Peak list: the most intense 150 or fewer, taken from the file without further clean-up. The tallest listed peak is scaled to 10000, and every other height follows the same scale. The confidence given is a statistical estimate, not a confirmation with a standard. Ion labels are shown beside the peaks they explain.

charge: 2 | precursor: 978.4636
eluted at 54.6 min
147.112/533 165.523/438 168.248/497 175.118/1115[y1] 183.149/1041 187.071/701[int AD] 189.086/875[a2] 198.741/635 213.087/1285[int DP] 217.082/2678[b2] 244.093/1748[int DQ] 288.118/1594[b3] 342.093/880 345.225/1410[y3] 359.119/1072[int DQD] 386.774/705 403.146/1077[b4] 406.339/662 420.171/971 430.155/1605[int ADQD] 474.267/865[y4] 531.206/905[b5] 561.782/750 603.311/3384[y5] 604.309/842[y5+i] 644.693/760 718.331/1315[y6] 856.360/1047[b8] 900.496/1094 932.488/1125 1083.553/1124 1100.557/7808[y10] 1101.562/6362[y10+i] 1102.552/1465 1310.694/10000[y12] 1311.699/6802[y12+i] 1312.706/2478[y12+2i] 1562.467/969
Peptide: SEADQDPLPATLDEEGLR
Estimated probability: 99%
PTMs: none; Calculated monoisotopic mass: 1954.9120 Da; Mass error: +0.3 ppm; Explained intensity: 81%; Protein's organism: Madurella mycetomatis; Neutral mass: 1954.913 Da; Residues the ladder does not order: S1-E2, P7-L8, P9-L12, G16-L17

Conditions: Sample organism: Madurella mycetomatis. Mycelia grown 7 days in iron-deplete medium, ground in liquid nitrogen, SDS lysis, FASP tryptic digest; 250 ng peptides on Dionex RSLCnano with Q Exactive, 2 h 13 min gradient, Top15 DDA; Proteome Discoverer search. Experimental condition: strain: MM55; material: mycelia; treatment: iron limitation; time: 7 days; medium: iron-deplete yeast nitrogen base with glucose and glutamine, pH 6.5; extract: SDS lysate, FASP tryptic digest. Proteins were proteolysed with trypsin. The instrument was Q Exactive, and the fragmentation method was HCD.